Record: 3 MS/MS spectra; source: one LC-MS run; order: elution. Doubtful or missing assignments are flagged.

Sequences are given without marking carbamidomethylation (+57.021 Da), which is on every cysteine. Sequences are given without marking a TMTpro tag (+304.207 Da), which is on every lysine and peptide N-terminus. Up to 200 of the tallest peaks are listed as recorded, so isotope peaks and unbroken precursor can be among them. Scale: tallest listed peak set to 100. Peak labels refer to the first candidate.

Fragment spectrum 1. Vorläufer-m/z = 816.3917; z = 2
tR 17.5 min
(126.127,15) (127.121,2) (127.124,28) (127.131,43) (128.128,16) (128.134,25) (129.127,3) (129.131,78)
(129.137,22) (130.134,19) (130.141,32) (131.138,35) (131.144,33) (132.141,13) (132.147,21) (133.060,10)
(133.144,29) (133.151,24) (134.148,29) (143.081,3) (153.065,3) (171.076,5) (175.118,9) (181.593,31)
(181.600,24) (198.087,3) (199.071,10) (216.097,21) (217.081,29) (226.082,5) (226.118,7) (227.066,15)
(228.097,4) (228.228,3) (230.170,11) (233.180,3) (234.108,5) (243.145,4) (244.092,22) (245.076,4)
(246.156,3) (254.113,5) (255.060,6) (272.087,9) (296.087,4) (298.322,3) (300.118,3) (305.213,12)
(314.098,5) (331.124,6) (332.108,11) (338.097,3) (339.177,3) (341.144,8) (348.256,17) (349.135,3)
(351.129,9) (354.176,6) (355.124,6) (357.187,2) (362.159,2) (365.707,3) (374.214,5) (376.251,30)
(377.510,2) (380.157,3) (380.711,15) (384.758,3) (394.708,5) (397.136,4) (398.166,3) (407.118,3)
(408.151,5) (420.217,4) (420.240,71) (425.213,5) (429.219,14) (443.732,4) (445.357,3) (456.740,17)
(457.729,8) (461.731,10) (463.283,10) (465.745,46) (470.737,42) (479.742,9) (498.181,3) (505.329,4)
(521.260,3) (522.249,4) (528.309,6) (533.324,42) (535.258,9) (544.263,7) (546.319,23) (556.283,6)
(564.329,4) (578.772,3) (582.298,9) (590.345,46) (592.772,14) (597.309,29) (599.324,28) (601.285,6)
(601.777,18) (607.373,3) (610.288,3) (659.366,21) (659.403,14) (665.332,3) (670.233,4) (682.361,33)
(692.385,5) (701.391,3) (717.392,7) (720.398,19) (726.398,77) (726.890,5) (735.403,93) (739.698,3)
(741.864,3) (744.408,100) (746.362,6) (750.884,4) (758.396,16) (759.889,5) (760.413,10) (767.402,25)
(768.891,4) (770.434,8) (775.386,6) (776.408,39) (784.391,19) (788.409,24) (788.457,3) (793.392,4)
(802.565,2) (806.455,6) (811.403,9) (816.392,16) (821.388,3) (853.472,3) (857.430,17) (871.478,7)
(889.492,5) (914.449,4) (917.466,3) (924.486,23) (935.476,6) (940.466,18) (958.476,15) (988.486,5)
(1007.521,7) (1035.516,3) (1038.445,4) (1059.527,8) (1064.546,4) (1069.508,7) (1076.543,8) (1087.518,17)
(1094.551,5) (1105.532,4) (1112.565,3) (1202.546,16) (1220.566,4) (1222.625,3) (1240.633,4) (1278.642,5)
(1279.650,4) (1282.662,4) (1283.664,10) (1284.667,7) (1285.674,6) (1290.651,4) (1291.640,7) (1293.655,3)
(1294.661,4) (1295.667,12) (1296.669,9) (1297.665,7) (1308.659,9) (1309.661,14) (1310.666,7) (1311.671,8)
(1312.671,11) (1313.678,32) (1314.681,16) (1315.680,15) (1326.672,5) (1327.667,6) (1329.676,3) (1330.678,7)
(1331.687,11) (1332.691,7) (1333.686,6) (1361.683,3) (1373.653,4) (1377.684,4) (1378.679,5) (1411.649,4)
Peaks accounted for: 175.12 [y1]; 246.16 [y2]; 374.21 [y3]; 599.32 [y5]; 746.36 [y6]; 988.49 [y8]; 376.25 [b1]; 463.28 [b2]; 357.19 [y3-17]; 582.30 [y5-17]; 682.36 [y6-64]; 811.40 [y7-64]; 924.49 [y8-64]; 546.32 [b3-98]; 659.40 [b4-98]; 935.48 [b6-98]; 348.26 [a1]; 767.40 [prec-98(2+)]; 784.39 [prec-64(2+)]; 816.39 [prec(2+)]; 305.21 [cleaved tag]; 126.13 [reporter]; 127.12 [reporter]; 127.12 [reporter]; 127.13 [reporter]; 128.13 [reporter]; 128.13 [reporter]; 129.13 [reporter]; 129.13 [reporter]; 129.14 [reporter]; 130.13 [reporter]; 130.14 [reporter]; 131.14 [reporter]; 131.14 [reporter]; 132.14 [reporter]; 132.15 [reporter]; 133.14 [reporter]; 133.15 [reporter]; 134.15 [reporter]
Likeliest peptide: AST[Phospho]IEM[Oxidation]PQQAR
Reliability: good, 85%
Not ruled out: other (speculative, 15%)
Modifications: phosphorylation on T3 and oxidation on M6
Formula: C58[13C]7H112N17[15N]2O25PS
Precursor mass error: -1.4 ppm
Matched intensity: 31%
Measured neutral mass: 1630.769 Da
Order not fixed by the main ion series: I4-E5, P7-Q8

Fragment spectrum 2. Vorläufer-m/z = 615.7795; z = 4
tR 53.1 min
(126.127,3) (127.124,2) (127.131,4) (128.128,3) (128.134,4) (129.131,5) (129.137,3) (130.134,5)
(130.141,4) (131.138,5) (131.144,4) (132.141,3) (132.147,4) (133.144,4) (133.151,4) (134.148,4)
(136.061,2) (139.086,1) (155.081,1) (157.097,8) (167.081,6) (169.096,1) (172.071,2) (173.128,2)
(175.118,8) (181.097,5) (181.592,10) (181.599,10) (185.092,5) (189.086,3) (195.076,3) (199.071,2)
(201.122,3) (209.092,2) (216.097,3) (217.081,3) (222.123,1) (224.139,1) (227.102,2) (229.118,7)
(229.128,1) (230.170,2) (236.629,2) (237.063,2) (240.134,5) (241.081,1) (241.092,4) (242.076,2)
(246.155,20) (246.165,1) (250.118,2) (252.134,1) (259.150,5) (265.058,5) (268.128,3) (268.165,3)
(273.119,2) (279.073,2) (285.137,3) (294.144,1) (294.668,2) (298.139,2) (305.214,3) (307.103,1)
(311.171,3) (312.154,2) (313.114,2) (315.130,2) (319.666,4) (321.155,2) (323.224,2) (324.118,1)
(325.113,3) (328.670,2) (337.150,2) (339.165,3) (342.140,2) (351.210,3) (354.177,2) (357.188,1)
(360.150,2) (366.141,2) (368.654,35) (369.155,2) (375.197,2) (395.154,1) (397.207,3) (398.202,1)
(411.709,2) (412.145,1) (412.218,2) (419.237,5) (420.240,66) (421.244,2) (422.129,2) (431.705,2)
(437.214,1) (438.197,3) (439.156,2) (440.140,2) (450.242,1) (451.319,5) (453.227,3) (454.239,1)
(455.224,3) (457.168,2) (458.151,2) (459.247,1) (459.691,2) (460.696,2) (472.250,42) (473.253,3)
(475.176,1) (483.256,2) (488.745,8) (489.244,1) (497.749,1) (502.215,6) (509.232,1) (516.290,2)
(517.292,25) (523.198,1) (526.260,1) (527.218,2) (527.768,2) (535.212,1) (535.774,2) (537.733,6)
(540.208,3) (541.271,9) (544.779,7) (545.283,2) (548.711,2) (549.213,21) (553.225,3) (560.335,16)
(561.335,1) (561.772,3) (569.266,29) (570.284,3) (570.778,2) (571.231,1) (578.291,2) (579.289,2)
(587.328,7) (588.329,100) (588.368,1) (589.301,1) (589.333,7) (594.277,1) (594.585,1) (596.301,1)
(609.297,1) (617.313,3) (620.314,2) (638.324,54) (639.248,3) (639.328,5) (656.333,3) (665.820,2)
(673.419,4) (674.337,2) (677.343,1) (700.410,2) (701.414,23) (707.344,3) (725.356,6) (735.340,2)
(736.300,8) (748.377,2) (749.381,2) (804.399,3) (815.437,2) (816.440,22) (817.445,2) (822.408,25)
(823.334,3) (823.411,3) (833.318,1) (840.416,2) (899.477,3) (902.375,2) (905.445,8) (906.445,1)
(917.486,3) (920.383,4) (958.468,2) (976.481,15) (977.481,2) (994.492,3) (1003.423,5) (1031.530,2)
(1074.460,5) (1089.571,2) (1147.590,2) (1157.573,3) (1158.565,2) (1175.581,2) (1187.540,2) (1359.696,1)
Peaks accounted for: 175.12 [y1]; 246.16 [y2]; 375.20 [y3]; 472.25 [y4]; 236.63 [y4(2+)]; 639.25 [y5]; 736.30 [y6]; 368.65 [y6(2+)]; 823.33 [y7]; 920.38 [y8]; 460.70 [y8(2+)]; 420.24 [b1]; 517.29 [b2]; 588.33 [b3]; 701.41 [b4]; 816.44 [b5]; 917.49 [b6]; 1031.53 [b7]; 1175.58 [b9]; 1359.70 [b11]; 229.13 [y2-17]; 357.19 [y3-18]; 454.24 [y4-18]; 455.22 [y4-17]; 541.27 [y5-98]; 638.32 [y6-98]; 319.67 [y6-98(2+)]; 725.36 [y7-98]; 822.41 [y8-98]; 902.38 [y8-18]; 411.71 [y8-98(2+)]; 1003.42 [y9-98]; 502.22 [y9-98(2+)]; 1074.46 [y10-98]; 537.73 [y10-98(2+)]; 1187.54 [y11-98]; 594.28 [y11-98(2+)]; 899.48 [b6-18]; 1157.57 [b9-18]; 560.34 [a3]; 673.42 [a4]; 1147.59 [a9]; 157.10 [int PS-28]; 167.08 [int PS-18]; 169.10 [int PA]; 172.07 [int NG]; 173.13 [int SL-28]; 185.09 [int PS]; 189.09 [int DT-28]; 199.07 [int DT-18]; 201.12 [int SL]; 209.09 [int PE-18]; 216.10 [int TN]; 217.08 [int DT]; 227.10 [int PE]; 229.12 [int LD]; 237.06 [int PS[Phospho]-28]; 265.06 [int PS[Phospho]]; 273.12 [int TNG]; 279.07 [int T[Phospho]P]; 298.14 [int PEA]; 360.15 [int TNGS]; 366.14 [int LAT[Phospho]]; 397.21 [int PALD]; 305.21 [cleaved tag]; 126.13 [reporter]; 127.12 [reporter]; 127.13 [reporter]; 128.13 [reporter]; 128.13 [reporter]; 129.13 [reporter]; 129.14 [reporter]; 130.13 [reporter]; 130.14 [reporter]; 131.14 [reporter]; 131.14 [reporter]; 132.14 [reporter]; 132.15 [reporter]; 133.14 [reporter]; 133.15 [reporter]; 134.15 [reporter]; 369.16 [y6(2+) isotope]; 421.24 [b1 isotope]; 473.25 [y4 isotope]; 561.34 [a3 isotope]; 589.33 [b3 isotope]; 639.33 [y6-98 isotope]; 817.45 [b5 isotope]; 823.41 [y8-98 isotope]
Likeliest peptide: DPALDTNGSLAT[Phospho]PSPS[Phospho]PEAR
Reliability: firm, 99%
Modifications: phosphorylation on T12 and phosphorylation on S16
Formula: C91[13C]7H161N25[15N]2O42P2
Precursor mass error: -2.2 ppm
Matched intensity: 68%
Measured neutral mass: 2459.089 Da
Order not fixed by the main ion series: G8-S9, L10-A11

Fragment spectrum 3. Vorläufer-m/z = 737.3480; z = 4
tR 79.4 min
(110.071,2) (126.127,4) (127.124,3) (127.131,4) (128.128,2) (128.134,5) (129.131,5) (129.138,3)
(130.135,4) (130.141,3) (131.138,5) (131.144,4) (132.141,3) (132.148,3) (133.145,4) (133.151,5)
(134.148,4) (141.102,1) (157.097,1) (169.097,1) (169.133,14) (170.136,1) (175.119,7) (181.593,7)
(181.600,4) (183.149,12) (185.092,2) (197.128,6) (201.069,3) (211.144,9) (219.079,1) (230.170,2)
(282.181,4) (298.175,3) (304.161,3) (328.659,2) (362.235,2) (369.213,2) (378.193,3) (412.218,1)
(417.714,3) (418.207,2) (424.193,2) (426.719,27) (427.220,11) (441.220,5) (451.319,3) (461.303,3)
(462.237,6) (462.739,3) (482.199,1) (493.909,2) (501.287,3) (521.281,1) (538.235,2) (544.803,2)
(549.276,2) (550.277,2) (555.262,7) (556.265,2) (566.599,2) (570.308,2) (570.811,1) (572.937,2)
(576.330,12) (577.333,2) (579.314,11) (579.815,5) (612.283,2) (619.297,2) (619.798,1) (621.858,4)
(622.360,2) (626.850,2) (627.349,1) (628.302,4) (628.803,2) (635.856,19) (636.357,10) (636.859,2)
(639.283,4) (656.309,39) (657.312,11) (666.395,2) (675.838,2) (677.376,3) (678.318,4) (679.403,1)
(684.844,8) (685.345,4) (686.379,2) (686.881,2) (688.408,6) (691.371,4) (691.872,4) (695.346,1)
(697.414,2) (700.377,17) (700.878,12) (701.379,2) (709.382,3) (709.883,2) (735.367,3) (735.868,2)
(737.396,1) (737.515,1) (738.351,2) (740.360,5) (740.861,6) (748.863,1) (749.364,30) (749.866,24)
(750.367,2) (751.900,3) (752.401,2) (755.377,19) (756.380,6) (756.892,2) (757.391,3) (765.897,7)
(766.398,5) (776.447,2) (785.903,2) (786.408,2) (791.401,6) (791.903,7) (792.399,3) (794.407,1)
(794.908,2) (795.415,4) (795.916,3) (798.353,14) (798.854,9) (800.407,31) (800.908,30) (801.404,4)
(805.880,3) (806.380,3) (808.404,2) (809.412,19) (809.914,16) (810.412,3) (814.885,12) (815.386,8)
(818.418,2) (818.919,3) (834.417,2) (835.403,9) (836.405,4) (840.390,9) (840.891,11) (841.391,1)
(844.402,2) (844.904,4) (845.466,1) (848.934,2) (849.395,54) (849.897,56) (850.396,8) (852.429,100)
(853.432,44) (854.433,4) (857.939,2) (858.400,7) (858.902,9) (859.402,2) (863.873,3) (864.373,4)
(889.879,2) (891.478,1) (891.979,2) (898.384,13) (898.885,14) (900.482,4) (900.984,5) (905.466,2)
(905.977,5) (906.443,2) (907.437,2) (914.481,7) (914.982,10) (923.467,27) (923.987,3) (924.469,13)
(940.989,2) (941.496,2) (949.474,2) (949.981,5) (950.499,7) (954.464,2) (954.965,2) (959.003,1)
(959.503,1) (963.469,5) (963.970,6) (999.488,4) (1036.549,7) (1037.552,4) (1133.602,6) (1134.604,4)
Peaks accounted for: 175.12 [y1]; 304.16 [y2]; 441.22 [y3]; 555.26 [y4]; 656.31 [y5]; 328.66 [y5(2+)]; 755.38 [y6]; 378.19 [y6(2+)]; 852.43 [y7]; 426.72 [y7(2+)]; 923.47 [y8]; 462.24 [y8(2+)]; 1036.55 [y9]; 1133.60 [y10]; 740.86 [y13(2+)]; 362.24 [b1]; 461.30 [b2]; 576.33 [b3]; 677.38 [b4]; 776.45 [b5]; 798.35 [b11(2+)]; 863.87 [b12(2+)]; 424.19 [y3-17]; 538.24 [y4-17]; 639.28 [y5-17]; 834.42 [y7-18]; 835.40 [y7-17]; 417.71 [y7-18(2+)]; 418.21 [y7-17(2+)]; 906.44 [y8-17]; 845.47 [b6-98]; 501.29 [b7-98(2+)]; 544.80 [b8-98(2+)]; 628.30 [b9-98(2+)]; 684.84 [b10-98(2+)]; 749.36 [b11-98(2+)]; 814.89 [b12-98(2+)]; 858.40 [b13-98(2+)]; 898.38 [b13-18(2+)]; 963.47 [b15-98(2+)]; 141.10 [int AP-28]; 157.10 [int SP-28]; 169.10 [int AP]; 169.13 [int PV-28]; 183.15 [int PL-28]; 185.09 [int SP]; 197.13 [int PV]; 201.07 [int MS-18]; 211.14 [int PL]; 219.08 [int MS]; 282.18 [int PLA]; 298.18 [int SPL]; 369.21 [int SPLA]; 412.22 [int PVTN]; 482.20 [int TNHE]; 549.28 [int PVTNH]; 678.32 [int PVTNHE]; 110.07 [imm H]; 126.13 [reporter]; 127.12 [reporter]; 127.13 [reporter]; 128.13 [reporter]; 128.13 [reporter]; 129.13 [reporter]; 129.14 [reporter]; 130.14 [reporter]; 130.14 [reporter]; 131.14 [reporter]; 131.14 [reporter]; 132.14 [reporter]; 132.15 [reporter]; 133.15 [reporter]; 133.15 [reporter]; 134.15 [reporter]; 170.14 [int PV-28 isotope]; 427.22 [y7(2+) isotope]; 462.74 [y8(2+) isotope]; 550.28 [int PVTNH isotope]; 556.27 [y4 isotope]; 577.33 [b3 isotope]; 628.80 [b9-98(2+) isotope]; 657.31 [y5 isotope]; 685.35 [b10-98(2+) isotope]; 749.87 [b11-98(2+) isotope]; 750.37 [b11-98(2+) 2nd isotope]; 756.38 [y6 isotope]; 798.85 [b11(2+) isotope]; 815.39 [b12-98(2+) isotope]; 836.41 [y7-17 isotope]; 853.43 [y7 isotope]; 854.43 [y7 2nd isotope]; 858.90 [b13-98(2+) isotope]; 859.40 [b13-98(2+) 2nd isotope]; 864.37 [b12(2+) isotope]; 898.89 [b13-18(2+) isotope]; 924.47 [y8 isotope]; 963.97 [b15-98(2+) isotope]; 1037.55 [y9 isotope]; 1134.60 [y10 isotope]
Likeliest peptide: GVDTVS[Phospho]RSS[Phospho]LEMSPLAPVTNHER
Reliability: tentative, 55%
Not ruled out: GVDTVS[Phospho]RS[Phospho]SLEMSPLAPVTNHER (speculative, 20%); GVDTVSRS[Phospho]S[Phospho]LEMSPLAPVTNHER (speculative, 15%)
Localization is not certain.
Measured neutral mass: 2945.363 Da

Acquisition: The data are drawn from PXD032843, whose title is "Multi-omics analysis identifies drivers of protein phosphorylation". The analysed material came from Mus musculus. Conditions of this sample: strain: Collaborative Cross strains (mixed in multiplex); material: heart; treatment: fasted 6 hours; extract: Fe-NTA phosphopeptide enrichment; multiplexed samples: male and female mice of 58 Collaborative Cross strains plus pooled reference. Protein digestion was performed with trypsin. The method of fragmentation was HCD.